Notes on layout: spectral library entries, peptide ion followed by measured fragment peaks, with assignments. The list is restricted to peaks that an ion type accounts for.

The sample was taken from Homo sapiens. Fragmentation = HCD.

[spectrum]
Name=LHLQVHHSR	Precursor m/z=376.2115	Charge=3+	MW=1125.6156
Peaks
110.071 | 67 [immonium H]
175.119 | 19 [y1+]
200.108 | 19 [y3++]
223.155 | 21 [a2+]
242.150 | 20 [int(LQ)]
251.150 | 49 [b2+]
262.150 | 20 [y2+]
268.638 | 7 [y4++]
318.171 | 6 [y5++]
338.517 | 100 [y8+++]
364.230 | 7 [b3+]
373.195 | 6 [y6-H2O++]
373.689 | 13 [y6-NH3++]
379.205 | 4 [int(HLQ)]
382.186 | 3 [y3-NH3+]
399.208 | 39 [y3+]
438.744 | 43 [y7++]
507.271 | 19 [y8++]
536.267 | 30 [y4+]
635.335 | 32 [y5+]
763.392 | 15 [y6+]
Confidence in the match: very strong